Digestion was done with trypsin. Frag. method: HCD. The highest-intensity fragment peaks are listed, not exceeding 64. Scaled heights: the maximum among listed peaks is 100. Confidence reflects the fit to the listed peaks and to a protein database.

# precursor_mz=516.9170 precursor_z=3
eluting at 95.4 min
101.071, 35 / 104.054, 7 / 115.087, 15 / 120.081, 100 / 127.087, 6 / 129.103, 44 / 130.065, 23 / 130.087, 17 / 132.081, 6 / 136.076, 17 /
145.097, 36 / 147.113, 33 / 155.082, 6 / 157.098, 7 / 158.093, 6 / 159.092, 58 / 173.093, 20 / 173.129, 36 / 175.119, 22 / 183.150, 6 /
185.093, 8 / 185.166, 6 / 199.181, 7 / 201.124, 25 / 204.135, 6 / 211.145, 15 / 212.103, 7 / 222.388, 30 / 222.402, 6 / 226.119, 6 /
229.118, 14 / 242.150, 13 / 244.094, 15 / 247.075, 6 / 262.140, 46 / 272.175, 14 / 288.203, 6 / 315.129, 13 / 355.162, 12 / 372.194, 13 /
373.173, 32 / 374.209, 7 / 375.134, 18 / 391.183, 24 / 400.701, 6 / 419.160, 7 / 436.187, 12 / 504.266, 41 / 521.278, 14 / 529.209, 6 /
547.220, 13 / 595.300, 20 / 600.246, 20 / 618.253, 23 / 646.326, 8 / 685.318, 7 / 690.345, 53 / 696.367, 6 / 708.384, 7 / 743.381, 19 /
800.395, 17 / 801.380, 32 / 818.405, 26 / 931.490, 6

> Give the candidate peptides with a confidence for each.
TAMDQALQWLEDK
Posterior probability: 0.99

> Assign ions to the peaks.
101.071 imm Q; 104.054 imm M; 129.103 y1-H2O; 130.087 y1-NH3; 145.097 a2; 147.113 y1; 155.082 b2-H2O; 159.092 imm W; 173.093 b2; 242.150 internal-LQ; 244.094 internal-DQ; 247.075 internal-MD; 262.140 y2; 315.129 internal-DQA; 373.173 y3-H2O; 375.134 internal-MDQ; 391.183 y3; 400.701 y6-H2O++; 419.160 b4; 504.266 y4; 529.209 b5-H2O; 547.220 b5; 600.246 b6-H2O; 618.253 b6; 690.345 y5; 800.395 y6-H2O; 801.380 y6-NH3; 818.405 y6; 931.490 y7

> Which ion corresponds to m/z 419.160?
Identity of m/z 419.160: b4 - the first 4 residues (TAMD), charge 1+.

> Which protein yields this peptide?
Glutathione S-transferase theta-2B (GSTT2B, P0CG30), residues 137 to 149 (other genes whose proteins hold it: 1).